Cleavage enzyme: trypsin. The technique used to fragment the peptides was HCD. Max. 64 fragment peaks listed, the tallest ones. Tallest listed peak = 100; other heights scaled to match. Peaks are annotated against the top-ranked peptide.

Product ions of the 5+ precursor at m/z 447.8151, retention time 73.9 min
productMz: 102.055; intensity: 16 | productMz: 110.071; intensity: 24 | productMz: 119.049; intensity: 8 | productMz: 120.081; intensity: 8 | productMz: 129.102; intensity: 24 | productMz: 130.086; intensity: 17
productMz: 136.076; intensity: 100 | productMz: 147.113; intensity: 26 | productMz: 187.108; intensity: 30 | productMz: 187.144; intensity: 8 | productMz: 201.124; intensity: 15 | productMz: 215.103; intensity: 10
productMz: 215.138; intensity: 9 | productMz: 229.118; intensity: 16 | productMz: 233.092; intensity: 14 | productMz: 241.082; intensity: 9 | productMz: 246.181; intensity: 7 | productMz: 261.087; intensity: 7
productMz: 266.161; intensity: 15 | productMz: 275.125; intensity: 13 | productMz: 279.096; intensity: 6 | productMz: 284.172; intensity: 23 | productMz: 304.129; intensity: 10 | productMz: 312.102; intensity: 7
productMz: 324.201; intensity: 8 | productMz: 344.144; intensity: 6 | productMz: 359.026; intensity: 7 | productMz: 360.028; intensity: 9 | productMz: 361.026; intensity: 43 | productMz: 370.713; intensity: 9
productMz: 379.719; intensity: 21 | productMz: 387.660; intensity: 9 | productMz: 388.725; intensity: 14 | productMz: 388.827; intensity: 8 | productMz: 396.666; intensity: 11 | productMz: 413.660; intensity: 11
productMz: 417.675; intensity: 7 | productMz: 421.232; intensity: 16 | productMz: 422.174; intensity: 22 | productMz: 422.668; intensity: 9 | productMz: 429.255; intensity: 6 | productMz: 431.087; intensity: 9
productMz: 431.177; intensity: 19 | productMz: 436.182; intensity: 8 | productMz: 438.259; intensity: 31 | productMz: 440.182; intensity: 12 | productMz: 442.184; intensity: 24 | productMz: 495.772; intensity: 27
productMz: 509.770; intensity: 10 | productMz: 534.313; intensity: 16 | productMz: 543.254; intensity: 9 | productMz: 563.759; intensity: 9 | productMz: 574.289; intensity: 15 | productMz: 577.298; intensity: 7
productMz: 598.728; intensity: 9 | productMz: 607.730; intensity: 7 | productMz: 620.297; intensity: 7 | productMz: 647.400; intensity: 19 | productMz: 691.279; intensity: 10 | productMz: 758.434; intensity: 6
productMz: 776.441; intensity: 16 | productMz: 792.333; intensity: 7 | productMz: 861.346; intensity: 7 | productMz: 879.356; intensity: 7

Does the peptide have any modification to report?
No modification to report.

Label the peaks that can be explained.
y1+ +K = 147.113, y2+ +H = 284.172, y3+ +H = 421.232, y4+ +L = 534.313, y5+ +L = 647.400, y5++ = 324.201, y6+ +E = 776.441, y6++ = 388.725, y7++ +V = 438.259, y8++ +D = 495.772, y9++ +Y = 577.298, y1-H2O+ = 129.102, y1-NH3+ = 130.086, y2-H2O+ = 266.161, y6-H2O+ = 758.434, y6-H2O++ = 379.719, y7-H2O++ = 429.255, b2-H2O+ = 241.082, b6-H2O+ = 691.279, b7-H2O+ = 792.333, b7-H2O++ = 396.666, b8-H2O+ = 879.356, b8-H2O++ = 440.182, a1+ = 102.055, internal-DV-CO = 187.108, internal-VE-CO = 201.124, internal-DV = 215.103, internal-VE = 229.118, internal-HH = 275.125, internal-YD = 279.096, internal-DVE = 344.144, internal-SANY = 436.182, immonium H = 110.071, immonium Y = 136.076

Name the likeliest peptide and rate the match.
EEQHANTSANYDVELLHHK
Estimated probability: 99%

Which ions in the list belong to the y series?
y1, y2, y3, y4, y5, y6, y7, y8 and y9.

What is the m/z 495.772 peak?
mz=495.772; ion=y8++; description=the last 8 residues (DVELLHHK), charge 2+